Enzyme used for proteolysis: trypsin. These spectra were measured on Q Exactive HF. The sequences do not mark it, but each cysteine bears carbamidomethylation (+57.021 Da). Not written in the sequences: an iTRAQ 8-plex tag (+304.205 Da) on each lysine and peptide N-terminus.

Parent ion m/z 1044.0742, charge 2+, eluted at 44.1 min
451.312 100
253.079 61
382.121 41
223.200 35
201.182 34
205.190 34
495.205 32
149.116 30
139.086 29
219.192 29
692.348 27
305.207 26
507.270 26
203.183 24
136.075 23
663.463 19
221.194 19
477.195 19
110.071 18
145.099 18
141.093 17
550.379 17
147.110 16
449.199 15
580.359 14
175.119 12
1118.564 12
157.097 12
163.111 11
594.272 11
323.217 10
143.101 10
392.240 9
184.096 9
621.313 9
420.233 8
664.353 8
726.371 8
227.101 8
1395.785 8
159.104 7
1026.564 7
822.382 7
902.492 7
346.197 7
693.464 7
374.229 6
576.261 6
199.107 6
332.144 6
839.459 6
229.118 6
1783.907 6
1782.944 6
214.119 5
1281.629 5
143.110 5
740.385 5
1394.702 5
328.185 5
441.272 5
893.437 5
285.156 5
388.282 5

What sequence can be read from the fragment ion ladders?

Precursor m/z 1044.0742 at 2+ works out to 2086.134 Da neutral mass.

y ions, from the C-terminus, starting at water plus a proton (19.018):
y1 451.312: +432.294 = K(+304.21)
y2 580.359: +129.047 = E
y? 1395.785: +815.426 = a gap of unknown composition
The whole peptide (MH+) lies 691.36 above the last y ion, matching a gap of unknown composition

b series, read from the N-terminus, beginning at a proton (1.007):
b1 392.240: +391.233 = S with the terminal +304.21
b2 507.270: +115.030 = D
b? 621.313: +114.043 = perhaps N, or G + G
b? 692.348: +71.035 = A
b? 902.492: +210.144 = a gap that could be L/I + P
b? 1118.564: +216.072 = a gap that could be D + T, or E + S
b? 1281.629: +163.065 = Y
b? 1394.702: +113.073 = L/I
Between the last b ion and the whole peptide (MH+ - H2O): 674.43 = a gap of unknown composition

b 1394.702 plus y 580.359 differs from the neutral mass plus two protons by 113.09 = L/I

From these steps alone: SD[114.043 Da]A[210.144 Da][216.072 Da]YLLEK. Leu and Ile weigh the same, so both are written L.

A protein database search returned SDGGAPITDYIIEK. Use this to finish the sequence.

Gap 114.043 -> GG (114.043)
Gap 210.144 -> PI (210.137)
Gap 216.072 -> TD (216.075)
The peptide's calculated mass is 2086.141 Da.

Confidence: confident
Peak assignments:
- Imm-Y, 136.075
- b(1), 392.240
- y(1), 451.312
- b(2), 507.270
- y(2), 580.359
- b(4), 621.313
- a(5), 664.353
- b(5), 692.348
- y(13)-H2O²⁺, 839.459
- b(7), 902.492
- b(9), 1118.564
- b(10), 1281.629
- b(11), 1394.702
- y(9), 1395.785